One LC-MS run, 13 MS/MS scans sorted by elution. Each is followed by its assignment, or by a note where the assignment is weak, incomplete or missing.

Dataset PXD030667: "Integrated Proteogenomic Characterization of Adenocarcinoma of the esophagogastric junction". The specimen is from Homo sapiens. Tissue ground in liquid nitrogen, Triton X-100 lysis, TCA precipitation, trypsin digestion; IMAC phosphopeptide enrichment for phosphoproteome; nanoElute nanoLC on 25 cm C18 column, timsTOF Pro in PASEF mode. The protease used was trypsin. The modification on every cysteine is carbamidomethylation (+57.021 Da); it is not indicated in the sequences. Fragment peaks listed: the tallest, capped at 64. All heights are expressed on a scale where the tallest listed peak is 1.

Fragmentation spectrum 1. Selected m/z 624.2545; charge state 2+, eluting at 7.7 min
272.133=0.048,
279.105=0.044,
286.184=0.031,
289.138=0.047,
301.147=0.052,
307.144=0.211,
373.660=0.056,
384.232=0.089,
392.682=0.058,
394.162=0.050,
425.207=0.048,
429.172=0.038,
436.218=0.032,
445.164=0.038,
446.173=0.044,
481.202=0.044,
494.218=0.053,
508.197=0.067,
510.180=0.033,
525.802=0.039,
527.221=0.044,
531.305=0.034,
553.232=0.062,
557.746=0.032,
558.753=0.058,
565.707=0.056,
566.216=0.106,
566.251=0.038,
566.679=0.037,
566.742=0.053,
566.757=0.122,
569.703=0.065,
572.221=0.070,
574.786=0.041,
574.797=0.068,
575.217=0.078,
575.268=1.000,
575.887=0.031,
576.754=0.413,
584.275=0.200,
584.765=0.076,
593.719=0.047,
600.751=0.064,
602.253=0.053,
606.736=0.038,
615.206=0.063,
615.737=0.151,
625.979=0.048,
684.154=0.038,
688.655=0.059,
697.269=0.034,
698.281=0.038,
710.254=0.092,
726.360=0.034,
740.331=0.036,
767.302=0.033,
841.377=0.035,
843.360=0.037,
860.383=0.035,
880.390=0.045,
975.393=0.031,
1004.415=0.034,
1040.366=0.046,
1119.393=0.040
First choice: NRLS(ph)SESSCK [more likely than not]; NRLSS(ph)ESSCK [less likely]
Fragment assignments (top candidate): 307.144 y2, 384.232 b3, 481.202 y4, 575.268 precursor-H3PO4^2, 615.737 precursor-NH3^2, 697.269 y6, 767.302 b6

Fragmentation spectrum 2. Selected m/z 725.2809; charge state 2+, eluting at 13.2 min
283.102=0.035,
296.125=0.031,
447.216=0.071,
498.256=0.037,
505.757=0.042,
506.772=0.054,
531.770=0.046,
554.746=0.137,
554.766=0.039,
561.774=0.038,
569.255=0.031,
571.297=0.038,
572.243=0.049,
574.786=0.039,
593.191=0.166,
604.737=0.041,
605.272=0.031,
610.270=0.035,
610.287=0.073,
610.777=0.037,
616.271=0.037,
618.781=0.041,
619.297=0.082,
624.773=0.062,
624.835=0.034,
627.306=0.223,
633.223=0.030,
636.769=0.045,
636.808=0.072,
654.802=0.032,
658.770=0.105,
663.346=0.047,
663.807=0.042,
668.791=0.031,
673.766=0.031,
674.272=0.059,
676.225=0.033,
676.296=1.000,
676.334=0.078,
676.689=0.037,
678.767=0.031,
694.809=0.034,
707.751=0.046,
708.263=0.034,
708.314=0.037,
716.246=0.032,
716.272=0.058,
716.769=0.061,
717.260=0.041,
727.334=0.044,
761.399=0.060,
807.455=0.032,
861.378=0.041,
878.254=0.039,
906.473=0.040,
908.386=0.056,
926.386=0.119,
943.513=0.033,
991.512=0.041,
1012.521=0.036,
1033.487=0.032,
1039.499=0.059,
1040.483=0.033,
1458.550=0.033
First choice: DQS(ph)LSPS(ph)KGENK [about even]; DQS(ph)LS(ph)PSKGENK [about even]
Fragment assignments (top candidate): 447.216 y4, 554.746 y10-H3PO4^2, 593.191 b5-H2O, 610.287 b6-H3PO4, 618.781 y11-H3PO4^2, 658.770 y11-H2O^2, 676.296 precursor-H3PO4^2, 708.263 b6, 716.272 precursor-H2O^2, 716.769 precursor-NH3^2, 908.386 y8-H2O, 926.386 y8, 1039.499 y9

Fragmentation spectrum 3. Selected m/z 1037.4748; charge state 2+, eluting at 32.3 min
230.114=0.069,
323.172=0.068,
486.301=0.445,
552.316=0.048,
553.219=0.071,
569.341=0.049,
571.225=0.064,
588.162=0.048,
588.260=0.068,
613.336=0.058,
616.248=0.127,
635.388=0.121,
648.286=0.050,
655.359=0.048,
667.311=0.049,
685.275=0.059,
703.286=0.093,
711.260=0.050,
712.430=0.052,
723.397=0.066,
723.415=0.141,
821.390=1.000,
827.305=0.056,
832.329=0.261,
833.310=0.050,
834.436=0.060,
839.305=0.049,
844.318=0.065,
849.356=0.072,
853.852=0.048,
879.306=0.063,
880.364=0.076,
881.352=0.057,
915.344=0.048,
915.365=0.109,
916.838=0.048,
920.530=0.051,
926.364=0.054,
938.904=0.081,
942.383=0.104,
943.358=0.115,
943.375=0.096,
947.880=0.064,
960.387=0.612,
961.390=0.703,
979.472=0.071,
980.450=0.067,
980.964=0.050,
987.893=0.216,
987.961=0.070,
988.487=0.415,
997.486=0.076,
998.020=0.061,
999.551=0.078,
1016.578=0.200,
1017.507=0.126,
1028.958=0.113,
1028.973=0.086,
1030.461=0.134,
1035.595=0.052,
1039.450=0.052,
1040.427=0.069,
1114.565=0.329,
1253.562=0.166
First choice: KDNEESEQPPVPGT(ph)PTLR [highly likely]
Chemical formula: C84H137N24O35P
Calculated monoisotopic mass: 2072.9416 Da
Matched intensity: 64%
Bond coverage: 8 of 17
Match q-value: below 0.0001
Order not shown by the fragments: K1-E5, P10-V11, P12-G13, P15-R18
Fragment assignments: 323.172 int. QPP, 486.301 y4, 569.341 y5-H3PO4, 588.260 a5, 616.248 b5, 667.311 y5, 685.275 b6-H2O, 703.286 b6, 723.415 y7-H3PO4, 821.390 y7, 832.329 b7, 942.383 b8-H2O, 943.358 b8-NH3, 960.387 b8, 961.390 b8+i, 988.487 precursor-H3PO4^2, 1016.578 y10-H3PO4, 1017.507 y9, 1028.958 precursor-NH3^2, 1114.565 y10, 1253.562 b11

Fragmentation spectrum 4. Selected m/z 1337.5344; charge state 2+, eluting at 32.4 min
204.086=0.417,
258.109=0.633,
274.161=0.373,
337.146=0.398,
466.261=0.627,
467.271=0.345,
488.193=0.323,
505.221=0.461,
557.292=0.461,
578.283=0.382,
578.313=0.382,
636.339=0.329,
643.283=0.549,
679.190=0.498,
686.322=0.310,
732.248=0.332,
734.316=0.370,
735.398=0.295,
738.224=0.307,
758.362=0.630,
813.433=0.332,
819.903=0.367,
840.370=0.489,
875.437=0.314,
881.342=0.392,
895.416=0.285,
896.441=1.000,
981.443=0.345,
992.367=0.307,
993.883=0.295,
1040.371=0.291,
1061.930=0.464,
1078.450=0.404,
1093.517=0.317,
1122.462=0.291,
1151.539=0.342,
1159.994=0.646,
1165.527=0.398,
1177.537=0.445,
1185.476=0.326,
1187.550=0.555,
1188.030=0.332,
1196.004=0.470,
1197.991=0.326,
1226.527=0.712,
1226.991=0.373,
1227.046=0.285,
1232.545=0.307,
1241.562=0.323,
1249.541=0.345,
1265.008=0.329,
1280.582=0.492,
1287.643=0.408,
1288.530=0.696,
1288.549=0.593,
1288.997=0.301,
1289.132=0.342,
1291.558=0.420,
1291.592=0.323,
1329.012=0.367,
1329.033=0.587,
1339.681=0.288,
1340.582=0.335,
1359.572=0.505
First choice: S(ph)TSPTSDSISSSSSSADDHYEFATK [about even]; STS(ph)PTSDSISSSSSSADDHYEFATK [less likely]
Fragment assignments (top candidate): 258.109 b3-H3PO4, 466.261 y4, 578.283 y5-NH3, 738.224 b7-H2O, 758.362 y6, 895.416 y7, 1040.371 b20^2, 1159.994 y22^2, 1288.549 precursor-H3PO4^2, 1329.012 precursor-NH3^2

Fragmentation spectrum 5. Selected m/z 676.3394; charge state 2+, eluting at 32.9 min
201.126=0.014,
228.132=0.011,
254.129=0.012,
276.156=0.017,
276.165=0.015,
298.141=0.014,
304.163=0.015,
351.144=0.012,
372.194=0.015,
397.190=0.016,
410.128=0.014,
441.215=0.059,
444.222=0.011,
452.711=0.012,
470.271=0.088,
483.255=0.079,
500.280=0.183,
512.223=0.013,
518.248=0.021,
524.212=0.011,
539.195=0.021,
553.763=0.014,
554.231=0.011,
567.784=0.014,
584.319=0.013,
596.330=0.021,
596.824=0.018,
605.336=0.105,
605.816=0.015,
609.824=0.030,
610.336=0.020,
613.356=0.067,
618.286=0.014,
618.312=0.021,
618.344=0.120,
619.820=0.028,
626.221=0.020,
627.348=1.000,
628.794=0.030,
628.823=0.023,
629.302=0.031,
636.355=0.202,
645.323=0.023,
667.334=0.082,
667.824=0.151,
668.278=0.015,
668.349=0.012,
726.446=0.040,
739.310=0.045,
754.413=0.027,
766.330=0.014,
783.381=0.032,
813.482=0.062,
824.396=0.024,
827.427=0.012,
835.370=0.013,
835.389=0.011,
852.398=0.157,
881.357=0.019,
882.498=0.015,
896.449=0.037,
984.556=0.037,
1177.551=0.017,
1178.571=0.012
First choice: NRTS(ph)SIIPVER [highly likely]
Chemical formula: C53H95N18O21P
Calculated monoisotopic mass: 1350.6657 Da
Matched intensity: 64%
Bond coverage: 7 of 10
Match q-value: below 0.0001
Order not shown by the fragments: N1-T3, P8-V9
Fragment assignments: 254.129 b2-NH3, 304.163 y2, 372.194 b3, 441.215 b4-H3PO4, 483.255 y4-NH3, 500.280 y4, 539.195 b4, 596.330 y5-NH3, 613.356 y5, 626.221 b5, 627.348 precursor-H3PO4^2, 667.334 precursor-H2O^2, 667.824 precursor-NH3^2, 726.446 y6, 739.310 b6, 754.413 b7-H3PO4, 813.482 y7, 824.396 a7, 835.370 b7-NH3, 852.398 b7, 882.498 y8-H3PO4, 1177.551 b10

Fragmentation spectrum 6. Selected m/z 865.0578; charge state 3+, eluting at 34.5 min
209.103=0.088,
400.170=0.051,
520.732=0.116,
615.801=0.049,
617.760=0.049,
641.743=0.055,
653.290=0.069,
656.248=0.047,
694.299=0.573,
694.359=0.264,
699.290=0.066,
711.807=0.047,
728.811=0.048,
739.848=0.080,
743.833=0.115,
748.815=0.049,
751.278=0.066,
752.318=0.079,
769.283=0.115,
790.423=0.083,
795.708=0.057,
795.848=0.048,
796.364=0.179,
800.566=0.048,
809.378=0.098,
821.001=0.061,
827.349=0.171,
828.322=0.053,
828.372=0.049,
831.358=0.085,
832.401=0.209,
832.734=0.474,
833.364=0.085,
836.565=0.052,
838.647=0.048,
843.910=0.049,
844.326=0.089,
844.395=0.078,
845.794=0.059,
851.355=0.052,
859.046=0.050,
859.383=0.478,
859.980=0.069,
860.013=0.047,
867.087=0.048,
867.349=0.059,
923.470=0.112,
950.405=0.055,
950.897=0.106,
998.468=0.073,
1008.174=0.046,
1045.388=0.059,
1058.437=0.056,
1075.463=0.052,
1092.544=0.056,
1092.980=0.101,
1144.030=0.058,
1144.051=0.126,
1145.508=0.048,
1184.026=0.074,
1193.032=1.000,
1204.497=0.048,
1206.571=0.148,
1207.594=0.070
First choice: AHPLQLEQSSDPSNS(ph)IDGPDHLR [less likely]; AHPLQLEQSSDPS(ph)NSIDGPDHLR [less likely]
Fragment assignments (top candidate): 209.103 b2, 694.299 y12^2, 694.359 y6, 809.378 y7, 827.349 b15-H2O^2, 832.401 precursor-H3PO4^3, 832.734 precursor-H3PO4^3+i, 843.910 b16-H3PO4^2, 859.046 precursor-H2O^3, 859.383 precursor-NH3^3, 950.405 b17^2, 1144.051 y21-H3PO4^2, 1184.026 y21-H2O^2, 1193.032 y21^2, 1206.571 b11

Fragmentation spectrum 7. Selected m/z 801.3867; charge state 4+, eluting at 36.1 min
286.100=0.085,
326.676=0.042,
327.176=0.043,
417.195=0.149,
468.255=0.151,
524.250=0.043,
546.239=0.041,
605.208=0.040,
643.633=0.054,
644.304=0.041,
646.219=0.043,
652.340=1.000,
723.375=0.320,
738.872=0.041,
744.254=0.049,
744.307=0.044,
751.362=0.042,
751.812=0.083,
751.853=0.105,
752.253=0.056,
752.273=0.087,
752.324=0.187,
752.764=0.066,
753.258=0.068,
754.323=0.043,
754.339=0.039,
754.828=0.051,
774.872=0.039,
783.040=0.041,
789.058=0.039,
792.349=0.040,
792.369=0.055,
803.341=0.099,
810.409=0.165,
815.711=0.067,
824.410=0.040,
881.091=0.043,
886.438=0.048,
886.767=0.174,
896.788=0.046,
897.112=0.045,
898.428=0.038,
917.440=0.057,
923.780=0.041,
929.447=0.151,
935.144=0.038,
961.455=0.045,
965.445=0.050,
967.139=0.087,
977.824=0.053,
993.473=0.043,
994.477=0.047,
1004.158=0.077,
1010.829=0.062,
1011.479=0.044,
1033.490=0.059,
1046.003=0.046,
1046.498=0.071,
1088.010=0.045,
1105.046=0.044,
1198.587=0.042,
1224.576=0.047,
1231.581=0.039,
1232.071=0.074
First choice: SSELEGDTITLKPRPS(ph)ADLTNSSAPSPSHK [about even]; SSELEGDTIT(ph)LKPRPSADLTNSSAPSPSHK [less likely]; SSELEGDT(ph)ITLKPRPSADLTNSSAPSPSHK [less likely]; SSELEGDTITLKPRPSADLT(ph)NSSAPSPSHK [less likely]
Fragment assignments (top candidate): 286.100 b3-H2O, 326.676 y6^2, 417.195 b4, 468.255 y4, 546.239 b5, 643.633 y18^3, 652.340 y6, 723.375 y7, 810.409 y8, 886.438 y25^3, 929.447 y26^3, 967.139 y27^3, 993.473 y10-H2O, 994.477 y10-H2O+i, 1011.479 y10, 1046.003 b19^2, 1046.498 b19^2+i, 1088.010 b20-NH3^2, 1231.581 b23-H2O^2, 1232.071 b23-NH3^2

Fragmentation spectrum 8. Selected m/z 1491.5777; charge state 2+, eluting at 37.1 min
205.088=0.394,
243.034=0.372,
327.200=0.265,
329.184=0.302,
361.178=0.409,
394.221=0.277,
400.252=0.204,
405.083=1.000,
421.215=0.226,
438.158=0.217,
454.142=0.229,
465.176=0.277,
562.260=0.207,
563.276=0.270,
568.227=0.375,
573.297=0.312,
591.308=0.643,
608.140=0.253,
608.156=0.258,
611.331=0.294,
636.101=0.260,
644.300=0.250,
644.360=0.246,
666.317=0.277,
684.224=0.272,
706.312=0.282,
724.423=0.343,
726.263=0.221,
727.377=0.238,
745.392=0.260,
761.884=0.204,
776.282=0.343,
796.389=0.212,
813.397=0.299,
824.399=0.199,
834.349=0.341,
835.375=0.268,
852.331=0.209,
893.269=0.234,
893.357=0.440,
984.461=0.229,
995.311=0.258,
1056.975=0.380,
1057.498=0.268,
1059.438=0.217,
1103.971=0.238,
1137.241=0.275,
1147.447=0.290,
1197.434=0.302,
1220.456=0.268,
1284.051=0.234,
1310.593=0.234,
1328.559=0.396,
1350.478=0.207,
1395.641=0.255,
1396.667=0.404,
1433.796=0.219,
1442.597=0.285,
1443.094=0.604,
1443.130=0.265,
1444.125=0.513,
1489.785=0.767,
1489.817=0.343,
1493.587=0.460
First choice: SAVAVYSYSCEGPEEESEDDS(ph)HLEGR [about even]; SAVAVYSYSCEGPEEES(ph)EDDSHLEGR [less likely]
Fragment assignments (top candidate): 329.184 b4, 611.331 y5, 834.349 y15-H3PO4^2, 893.357 y7, 1147.447 y20-H3PO4^2, 1442.597 precursor-H3PO4^2, 1443.094 precursor-H3PO4^2+i

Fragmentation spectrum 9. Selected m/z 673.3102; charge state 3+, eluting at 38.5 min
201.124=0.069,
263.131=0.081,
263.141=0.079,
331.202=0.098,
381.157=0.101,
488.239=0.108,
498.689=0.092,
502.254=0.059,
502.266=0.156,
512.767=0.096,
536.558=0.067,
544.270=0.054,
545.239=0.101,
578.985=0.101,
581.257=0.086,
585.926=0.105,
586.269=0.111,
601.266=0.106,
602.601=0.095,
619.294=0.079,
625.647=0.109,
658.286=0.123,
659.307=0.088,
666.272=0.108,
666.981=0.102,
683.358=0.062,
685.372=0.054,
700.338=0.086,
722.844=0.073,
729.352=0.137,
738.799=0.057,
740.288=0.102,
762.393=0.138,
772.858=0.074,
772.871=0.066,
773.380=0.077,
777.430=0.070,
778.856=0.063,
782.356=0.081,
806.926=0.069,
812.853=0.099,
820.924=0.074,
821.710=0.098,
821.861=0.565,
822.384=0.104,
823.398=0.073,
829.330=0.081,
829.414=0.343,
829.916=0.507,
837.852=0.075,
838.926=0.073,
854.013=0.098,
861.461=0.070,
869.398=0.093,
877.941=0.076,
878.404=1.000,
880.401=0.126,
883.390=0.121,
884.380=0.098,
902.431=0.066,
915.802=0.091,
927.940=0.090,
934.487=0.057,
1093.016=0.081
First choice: YVLSNQYRPDIS(ph)PTER [highly likely]
Chemical formula: C85H133N24O31P
Calculated monoisotopic mass: 2016.9306 Da
Matched intensity: 44%
Bond coverage: 6 of 15
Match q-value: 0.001
Order not shown by the fragments: S4-R8, P9-D10, I11-S12, P13-R16
Fragment assignments: 263.141 b2, 502.266 y4, 512.767 b8^2, 729.352 y12-H3PO4^2, 772.871 y13-H3PO4^2, 773.380 y13-H3PO4^2+i, 782.356 y6, 812.853 y13-H2O^2, 821.861 y13^2, 829.414 y14-H3PO4^2, 829.916 y14-H3PO4^2+i, 869.398 y14-H2O^2, 878.404 y14^2, 927.940 y15^2

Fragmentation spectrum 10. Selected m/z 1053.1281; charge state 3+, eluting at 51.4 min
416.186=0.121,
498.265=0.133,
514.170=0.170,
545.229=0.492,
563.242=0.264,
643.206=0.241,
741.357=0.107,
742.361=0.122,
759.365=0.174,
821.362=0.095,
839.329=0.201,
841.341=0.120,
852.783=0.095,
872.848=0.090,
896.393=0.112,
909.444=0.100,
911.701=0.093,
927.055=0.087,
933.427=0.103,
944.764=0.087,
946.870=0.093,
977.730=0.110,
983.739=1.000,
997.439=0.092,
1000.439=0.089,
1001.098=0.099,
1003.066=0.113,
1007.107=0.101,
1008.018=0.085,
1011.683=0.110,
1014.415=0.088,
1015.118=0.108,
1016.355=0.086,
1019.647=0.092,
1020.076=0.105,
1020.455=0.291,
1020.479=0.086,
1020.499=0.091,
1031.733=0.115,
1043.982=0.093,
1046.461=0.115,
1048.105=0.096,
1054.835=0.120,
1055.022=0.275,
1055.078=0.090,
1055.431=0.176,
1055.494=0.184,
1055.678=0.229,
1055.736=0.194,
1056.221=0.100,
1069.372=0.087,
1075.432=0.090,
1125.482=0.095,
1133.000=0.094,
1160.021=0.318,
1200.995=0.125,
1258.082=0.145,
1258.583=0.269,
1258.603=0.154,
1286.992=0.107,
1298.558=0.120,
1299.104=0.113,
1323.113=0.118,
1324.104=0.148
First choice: S(ph)AAGFEPVPECSDGAIHSWAVEGPQPEPR [highly likely]
Chemical formula: C134H198N37O48PS
Calculated monoisotopic mass: 3156.3648 Da
Matched intensity: 26%
Bond coverage: 7 of 28
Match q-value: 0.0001
Order not shown by the fragments: S1-F5, P7-V8, P9-S18, W19-A20, E22-Q25, P26-R29
Fragment assignments: 416.186 b5-H3PO4, 498.265 y4, 514.170 b5, 545.229 b6-H3PO4, 643.206 b6, 741.357 b8-H3PO4, 839.329 b8, 909.444 y8, 946.870 b18^2, 1075.432 b20^2, 1160.021 y21^2, 1258.082 y23^2, 1258.583 y23^2+i

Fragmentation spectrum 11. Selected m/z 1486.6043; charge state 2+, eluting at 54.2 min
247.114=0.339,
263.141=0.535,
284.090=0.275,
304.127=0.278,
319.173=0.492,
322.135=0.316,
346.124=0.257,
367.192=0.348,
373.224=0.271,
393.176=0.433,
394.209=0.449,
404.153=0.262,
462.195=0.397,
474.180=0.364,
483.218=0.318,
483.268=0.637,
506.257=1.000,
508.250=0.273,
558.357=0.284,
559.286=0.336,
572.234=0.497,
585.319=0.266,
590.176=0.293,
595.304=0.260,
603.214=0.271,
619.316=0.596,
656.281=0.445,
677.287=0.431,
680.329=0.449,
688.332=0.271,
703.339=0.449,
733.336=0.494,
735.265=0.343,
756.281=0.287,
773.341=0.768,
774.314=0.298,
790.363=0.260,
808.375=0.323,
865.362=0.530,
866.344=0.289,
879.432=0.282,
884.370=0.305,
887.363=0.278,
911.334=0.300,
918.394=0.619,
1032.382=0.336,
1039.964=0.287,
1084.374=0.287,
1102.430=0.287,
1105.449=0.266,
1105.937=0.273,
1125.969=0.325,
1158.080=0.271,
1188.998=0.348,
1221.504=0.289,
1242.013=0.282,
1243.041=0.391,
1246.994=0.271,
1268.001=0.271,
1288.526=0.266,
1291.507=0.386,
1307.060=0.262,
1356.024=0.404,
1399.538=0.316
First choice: GYTALSQSPDENLVSLDS(ph)DS(ph)DGELGSR [about even]; GYTALSQSPDENLVS(ph)LDS(ph)DSDGELGSR [less likely]; GYTALSQSPDENLVS(ph)LDSDS(ph)DGELGSR [less likely]
Fragment assignments (top candidate): 304.127 b3-H2O, 319.173 y3, 322.135 b3, 393.176 b4, 506.257 b5, 703.339 b7-H2O, 733.336 y7, 790.363 b8-H2O, 808.375 b8, 1084.374 y10-H3PO4, 1399.538 y13-H3PO4

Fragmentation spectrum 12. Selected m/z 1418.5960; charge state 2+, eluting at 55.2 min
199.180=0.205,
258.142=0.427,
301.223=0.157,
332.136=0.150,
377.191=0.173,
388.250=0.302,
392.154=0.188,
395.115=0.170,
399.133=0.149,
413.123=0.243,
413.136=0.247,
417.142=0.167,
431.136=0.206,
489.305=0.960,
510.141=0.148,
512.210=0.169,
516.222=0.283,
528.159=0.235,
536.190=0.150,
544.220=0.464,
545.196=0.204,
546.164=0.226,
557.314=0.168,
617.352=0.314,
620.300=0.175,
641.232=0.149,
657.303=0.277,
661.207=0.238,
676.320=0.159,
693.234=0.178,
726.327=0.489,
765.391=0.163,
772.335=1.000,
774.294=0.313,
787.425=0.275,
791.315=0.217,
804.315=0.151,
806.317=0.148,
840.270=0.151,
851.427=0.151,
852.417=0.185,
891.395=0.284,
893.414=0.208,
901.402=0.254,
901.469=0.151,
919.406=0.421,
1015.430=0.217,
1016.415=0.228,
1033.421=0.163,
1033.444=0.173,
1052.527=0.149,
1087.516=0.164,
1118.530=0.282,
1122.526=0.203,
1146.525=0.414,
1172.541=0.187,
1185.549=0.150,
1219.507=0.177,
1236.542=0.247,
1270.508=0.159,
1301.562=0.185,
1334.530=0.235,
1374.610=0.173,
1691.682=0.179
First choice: LLEDGEDFNLGDALDSS(ph)NSM(ox)QTIQK [about even]; LLEDGEDFNLGDALDS(ph)SNSM(ox)QTIQK [less likely]; LLEDGEDFNLGDALDSSNS(ph)M(ox)QTIQK [less likely]
Fragment assignments (top candidate): 199.180 a2, 258.142 y2-NH3, 388.250 y3, 489.305 y4, 617.352 y5, 657.303 b6, 772.335 b7, 787.425 y7-CH4SO, 851.427 y7, 901.402 b8-H2O, 901.469 y8-CH4SO, 919.406 b8, 1015.430 b9-H2O, 1016.415 b9-NH3, 1033.444 b9, 1118.530 a10, 1146.525 b10, 1185.549 b11-H2O, 1219.507 y10, 1236.542 y11-H3PO4, 1301.562 b12-NH3, 1334.530 y11

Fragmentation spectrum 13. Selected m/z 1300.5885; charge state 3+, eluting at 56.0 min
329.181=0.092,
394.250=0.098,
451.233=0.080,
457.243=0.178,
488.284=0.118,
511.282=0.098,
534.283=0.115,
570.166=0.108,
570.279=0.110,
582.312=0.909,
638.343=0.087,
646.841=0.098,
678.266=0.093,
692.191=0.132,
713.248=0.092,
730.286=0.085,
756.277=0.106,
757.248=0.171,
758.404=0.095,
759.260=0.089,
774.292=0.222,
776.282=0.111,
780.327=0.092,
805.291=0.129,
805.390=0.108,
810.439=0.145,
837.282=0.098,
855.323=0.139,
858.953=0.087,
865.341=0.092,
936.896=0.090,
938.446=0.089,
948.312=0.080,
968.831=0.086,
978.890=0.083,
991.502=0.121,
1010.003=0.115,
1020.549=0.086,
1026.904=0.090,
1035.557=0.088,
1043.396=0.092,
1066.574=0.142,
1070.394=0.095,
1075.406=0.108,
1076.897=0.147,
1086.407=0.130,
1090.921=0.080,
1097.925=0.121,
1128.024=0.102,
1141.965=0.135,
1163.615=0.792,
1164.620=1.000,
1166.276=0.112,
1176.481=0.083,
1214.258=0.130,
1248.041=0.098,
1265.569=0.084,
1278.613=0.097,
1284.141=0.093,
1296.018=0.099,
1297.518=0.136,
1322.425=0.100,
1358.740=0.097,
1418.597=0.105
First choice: SVNEDDNPPS(ph)PIGGDMM(ox)DSLISQLQPPPQQQPFPK [less likely]; SVNEDDNPPS(ph)PIGGDM(ox)MDSLISQLQPPPQQQPFPK [less likely]; SVNEDDNPPSPIGGDMM(ox)DSLIS(ph)QLQPPPQQQPFPK [less likely]; SVNEDDNPPSPIGGDMM(ox)DS(ph)LISQLQPPPQQQPFPK [less likely]
Fragment assignments (top candidate): 329.181 int. ISQ, 451.233 int. PPQQ, 457.243 int. SQLQ, 488.284 y4, 582.312 y10^2, 756.277 b7-H2O, 758.404 y13-NH3^2, 774.292 b7, 810.439 y14^2, 1066.574 y9, 1163.615 y10, 1164.620 y10+i